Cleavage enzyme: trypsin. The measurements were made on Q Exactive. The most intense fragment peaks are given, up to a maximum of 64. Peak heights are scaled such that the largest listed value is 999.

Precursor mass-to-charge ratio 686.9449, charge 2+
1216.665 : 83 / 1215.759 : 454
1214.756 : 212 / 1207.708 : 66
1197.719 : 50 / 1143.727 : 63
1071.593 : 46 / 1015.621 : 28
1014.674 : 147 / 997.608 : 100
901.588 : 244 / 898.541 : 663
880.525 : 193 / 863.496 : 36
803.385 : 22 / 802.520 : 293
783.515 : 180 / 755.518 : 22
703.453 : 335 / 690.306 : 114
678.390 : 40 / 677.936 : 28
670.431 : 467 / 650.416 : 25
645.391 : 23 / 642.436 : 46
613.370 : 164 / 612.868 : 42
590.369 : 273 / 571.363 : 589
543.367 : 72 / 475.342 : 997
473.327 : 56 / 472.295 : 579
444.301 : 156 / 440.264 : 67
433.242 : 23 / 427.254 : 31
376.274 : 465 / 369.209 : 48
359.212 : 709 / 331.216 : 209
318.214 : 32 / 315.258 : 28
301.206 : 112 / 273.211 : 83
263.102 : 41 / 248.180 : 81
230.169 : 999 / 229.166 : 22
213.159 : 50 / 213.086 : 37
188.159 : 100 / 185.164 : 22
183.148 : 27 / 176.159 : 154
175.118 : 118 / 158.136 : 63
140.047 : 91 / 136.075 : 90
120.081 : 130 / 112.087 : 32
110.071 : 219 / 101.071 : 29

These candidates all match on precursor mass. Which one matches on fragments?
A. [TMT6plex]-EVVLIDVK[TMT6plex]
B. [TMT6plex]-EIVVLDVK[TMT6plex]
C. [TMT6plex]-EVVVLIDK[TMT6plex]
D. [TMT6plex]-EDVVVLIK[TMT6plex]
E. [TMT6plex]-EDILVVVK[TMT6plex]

B fits best. b and y ion matches: 10 for A, 14 for B, 4 for C, 4 for D and 6 for E.

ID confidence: almost certain, 99%
Fragment ions: 376.274: y1, 475.342: y2, 590.369: y3, 703.453: y4, 802.520: y5, 901.588: y6, 1014.674: y7, 359.212: b1, 472.295: b2, 571.363: b3, 670.431: b4, 783.515: b5, 898.541: b6, 997.608: b7, 880.525: b6-H2O, 331.216: a1, 444.301: a2, 543.367: a3, 642.436: a4, 755.518: a5, 677.936: precursor-H2O++, 185.164: internal IV-CO, 213.159: internal IV, 427.254: internal VVLD, 230.169: intact tag